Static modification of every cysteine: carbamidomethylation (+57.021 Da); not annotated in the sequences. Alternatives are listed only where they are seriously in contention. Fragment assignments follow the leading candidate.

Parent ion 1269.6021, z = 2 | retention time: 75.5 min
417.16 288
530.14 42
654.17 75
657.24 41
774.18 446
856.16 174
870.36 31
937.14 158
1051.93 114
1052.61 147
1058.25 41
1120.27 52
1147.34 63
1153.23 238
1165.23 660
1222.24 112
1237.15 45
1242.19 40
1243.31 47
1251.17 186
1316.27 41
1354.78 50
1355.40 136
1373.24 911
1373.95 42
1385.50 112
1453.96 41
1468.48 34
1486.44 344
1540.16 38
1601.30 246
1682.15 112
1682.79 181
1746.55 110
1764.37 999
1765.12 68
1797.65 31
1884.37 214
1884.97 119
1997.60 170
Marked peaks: 417.16 (y4) | 530.14 (y5) | 654.17 (b5) | 774.18 (y7) | 856.16 (b7) | 937.14 (y8) | 1052.61 (y9 or b9) | 1147.34 (b10-H2O) | 1153.23 (y10) | 1165.23 (b10) | 1222.24 (b11) | 1316.27 (y11) | 1355.40 (y12-H2O) | 1373.24 (y12) | 1385.50 (b12) | 1486.44 (y13) | 1601.30 (b14) | 1682.79 (y15) | 1746.55 (b15-H2O) | 1764.37 (b15) | 1797.65 (y16) | 1997.60 (y18)
Plausible peptides:
1. ETFYISDPVIGYTDYPFLPSDV (0.99)
Chemical formula: C121H168N22O38 | Calculated monoisotopic mass: 2537.1890 Da | Matched intensity: 81% | Cleavages seen: 12 of 21 | Species: Oryza sativa | Residues the ladder does not order: E1-Y4, P8-V9, T13-D14, P16-F17, P19-V22

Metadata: Sample from Oryza sativa. Sample details: material: undifferentiated cultured cells; extract: tryptic digest; fraction: SCX flow-through. Digestion was done with trypsin. The instrument in this experiment was LTQ Orbitrap; ions were fragmented by CID. Low-resolution MS/MS; allow 0.5 m/z on fragment masses.